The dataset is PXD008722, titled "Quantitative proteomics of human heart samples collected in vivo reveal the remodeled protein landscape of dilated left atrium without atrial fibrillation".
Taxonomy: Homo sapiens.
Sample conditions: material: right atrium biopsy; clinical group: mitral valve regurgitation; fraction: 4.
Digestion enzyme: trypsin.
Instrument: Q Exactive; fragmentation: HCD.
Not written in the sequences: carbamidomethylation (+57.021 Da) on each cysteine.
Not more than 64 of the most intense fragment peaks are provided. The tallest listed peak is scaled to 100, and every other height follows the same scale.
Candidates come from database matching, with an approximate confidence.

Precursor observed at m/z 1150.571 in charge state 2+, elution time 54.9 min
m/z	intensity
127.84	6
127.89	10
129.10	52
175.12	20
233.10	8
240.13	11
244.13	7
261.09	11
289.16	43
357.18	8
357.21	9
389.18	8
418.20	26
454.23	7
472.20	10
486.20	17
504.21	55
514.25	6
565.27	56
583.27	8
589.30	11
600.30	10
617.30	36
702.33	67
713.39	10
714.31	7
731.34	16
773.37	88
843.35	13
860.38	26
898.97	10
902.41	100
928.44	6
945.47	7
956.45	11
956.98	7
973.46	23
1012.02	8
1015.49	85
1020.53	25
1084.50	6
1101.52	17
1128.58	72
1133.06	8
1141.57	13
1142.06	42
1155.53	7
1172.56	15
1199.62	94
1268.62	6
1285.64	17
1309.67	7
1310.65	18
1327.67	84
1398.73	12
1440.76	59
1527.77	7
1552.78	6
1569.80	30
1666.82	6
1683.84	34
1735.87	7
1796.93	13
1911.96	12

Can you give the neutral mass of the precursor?
2299.127 Da = 2 × (m/z − 1.00728).

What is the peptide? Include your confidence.
MEKDLNELQALIEAHFENR
Estimated probability: 0.99

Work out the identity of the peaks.
902.41	y7
1199.62	y10
773.37	y6
1015.49	y8
1327.67	y11
1128.58	y9
702.33	y5
1440.76	y12
565.27	y4
504.21	b4
289.16	y2
1142.06	parent-NH3^2
617.30	b5
1683.84	y14
1569.80	y13
860.38	b7
418.20	y3
1020.53	y17^2
973.46	b8
175.12	y1
1310.65	y11-NH3
1101.52	b9
486.20	b4-H2O
1285.64	b11
731.34	b6
1172.56	b10
1796.93	y15
1141.57	parent-H2O^2
843.35	b7-NH3
1911.96	y16
1398.73	b12
589.30	a5
261.09	b2
472.20	internal-DLNE
898.97	y15^2
357.21	internal-KDL
1012.02	y17-NH3^2
233.10	a2
389.18	b3
357.18	internal-LNE
1155.53	b10-NH3
714.31	b6-NH3
1309.67	y11-H2O
244.13	internal-KD
1527.77	b13
945.47	a8
1735.87	b15
1084.50	b9-NH3
1268.62	b11-NH3
1552.78	y13-NH3
1666.82	y14-NH3

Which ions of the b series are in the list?
b2, b3, b4, b5, b6, b7, b8, b9, b10, b11, b12, b13 and b15.

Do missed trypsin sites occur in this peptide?
Cleavage did not occur after K3; the total is 1.